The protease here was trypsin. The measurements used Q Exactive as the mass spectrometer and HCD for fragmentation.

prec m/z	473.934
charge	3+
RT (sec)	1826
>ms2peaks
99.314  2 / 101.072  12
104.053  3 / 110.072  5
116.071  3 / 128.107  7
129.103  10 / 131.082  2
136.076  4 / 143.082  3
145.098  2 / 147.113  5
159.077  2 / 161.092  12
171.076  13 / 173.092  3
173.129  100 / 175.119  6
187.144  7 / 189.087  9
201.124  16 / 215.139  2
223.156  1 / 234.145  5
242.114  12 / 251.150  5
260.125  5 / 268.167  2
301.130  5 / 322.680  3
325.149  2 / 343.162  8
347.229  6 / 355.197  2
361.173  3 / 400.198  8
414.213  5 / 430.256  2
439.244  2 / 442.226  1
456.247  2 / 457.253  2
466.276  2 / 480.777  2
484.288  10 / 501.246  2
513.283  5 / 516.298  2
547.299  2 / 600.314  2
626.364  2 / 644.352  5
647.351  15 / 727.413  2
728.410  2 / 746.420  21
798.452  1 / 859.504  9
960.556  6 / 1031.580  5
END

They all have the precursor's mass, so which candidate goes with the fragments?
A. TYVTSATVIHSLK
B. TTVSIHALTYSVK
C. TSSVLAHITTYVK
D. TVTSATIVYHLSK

Selected: D, TVTSATIVYHLSK.

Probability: 99%
Ions assigned: 110.072 imm(H) | 129.103 y1-18 | 131.082 internal SA-28 | 136.076 imm(Y) | 145.098 internal AT-28 | 147.113 y1 | 159.077 internal SA | 161.092 internal TS-28 | 171.076 internal TS-18 | 173.092 internal AT | 173.129 a2 | 187.144 internal TI-28 | 189.087 internal TS | 201.124 b2 | 215.139 internal TI | 223.156 internal HL-28 | 234.145 y2 | 242.114 internal TSA-18 | 251.150 internal HL | 260.125 internal TSA | 301.130 internal YH | 347.229 y3 | 361.173 internal TSAT | 400.198 internal VYH | 414.213 internal YHL | 430.256 y7^2 | 442.226 b5-18 | 466.276 y4-18 | 480.777 y8^2 | 484.288 y4 | 501.246 internal YHLS | 513.283 internal IVYH | 516.298 y9^2 | 647.351 y5 | 728.410 y6-18 | 746.420 y6 | 859.504 y7 | 960.556 y8 | 1031.580 y9